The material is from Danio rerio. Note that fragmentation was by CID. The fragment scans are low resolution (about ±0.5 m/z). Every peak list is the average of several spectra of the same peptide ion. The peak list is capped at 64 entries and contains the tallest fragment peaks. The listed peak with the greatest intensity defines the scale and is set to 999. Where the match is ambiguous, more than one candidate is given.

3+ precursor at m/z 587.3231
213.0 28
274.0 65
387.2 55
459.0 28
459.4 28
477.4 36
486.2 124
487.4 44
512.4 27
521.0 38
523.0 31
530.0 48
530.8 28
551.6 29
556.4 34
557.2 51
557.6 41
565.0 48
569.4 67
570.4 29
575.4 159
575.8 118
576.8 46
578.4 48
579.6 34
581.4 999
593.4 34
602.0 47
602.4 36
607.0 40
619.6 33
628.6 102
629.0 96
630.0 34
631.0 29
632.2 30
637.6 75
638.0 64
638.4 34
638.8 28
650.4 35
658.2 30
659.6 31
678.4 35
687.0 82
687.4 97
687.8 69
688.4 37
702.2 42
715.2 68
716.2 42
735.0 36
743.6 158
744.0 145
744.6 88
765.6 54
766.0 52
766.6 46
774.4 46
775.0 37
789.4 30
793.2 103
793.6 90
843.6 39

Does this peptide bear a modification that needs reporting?
Nope.

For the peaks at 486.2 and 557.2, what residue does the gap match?
Spacing 71.0 -> alanine (A), residue mass 71.0.

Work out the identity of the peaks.
y2+ +VR = 274.0, y3+ +L = 387.2, y4+ +V = 486.2, y5+ +A = 557.2, y6+ +T = 658.2, y7+ +G = 715.2, b2+ +LV = 213.0, b7+ = 702.2, b15++ = 687.4, b16++ +L = 743.6, b17++ +V = 793.2, b14-H2O++ = 628.6, precursor-H2O+++ = 581.4, y4+ isotope = 487.4

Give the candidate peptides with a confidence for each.
LVETSTASGAQGTAVLVR (prob. 0.99)

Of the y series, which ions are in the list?
y2, y3, y4, y5, y6 and y7.